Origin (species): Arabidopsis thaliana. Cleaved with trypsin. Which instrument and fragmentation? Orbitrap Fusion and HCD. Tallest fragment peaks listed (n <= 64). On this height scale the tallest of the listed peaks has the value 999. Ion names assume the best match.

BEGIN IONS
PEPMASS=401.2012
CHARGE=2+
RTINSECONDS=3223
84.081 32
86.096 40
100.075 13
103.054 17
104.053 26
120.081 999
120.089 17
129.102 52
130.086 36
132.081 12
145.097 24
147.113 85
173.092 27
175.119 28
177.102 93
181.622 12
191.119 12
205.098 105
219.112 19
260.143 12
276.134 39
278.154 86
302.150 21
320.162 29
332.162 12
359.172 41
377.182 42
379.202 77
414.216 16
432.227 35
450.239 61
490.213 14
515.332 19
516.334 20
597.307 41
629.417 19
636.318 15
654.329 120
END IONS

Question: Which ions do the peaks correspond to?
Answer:
147.113	y1 +K
278.154	y2 +M
379.202	y3 +T
450.239	y4 +A
597.307	y5 +F
654.329	y6 +G
205.098	b2 +FG
129.102	y1-H2O
130.086	y1-NH3
260.143	y2-H2O
432.227	y4-H2O
636.318	y6-H2O
177.102	a2
145.097	internal AT-CO
173.092	internal AT
191.119	internal FA-CO
219.112	internal FA
276.134	internal GFA
302.150	internal FAT-H2O
320.162	internal FAT
377.182	internal GFAT
84.081	K-NH3 immonium
104.053	M immonium
120.081	F immonium

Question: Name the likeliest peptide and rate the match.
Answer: FGFATMK, 0.99

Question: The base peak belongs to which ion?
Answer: What appears at m/z 120.081 is F immonium, namely the immonium ion of phenylalanine.

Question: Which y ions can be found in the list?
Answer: y1, y2, y3, y4, y5 and y6.

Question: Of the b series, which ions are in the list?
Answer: b2.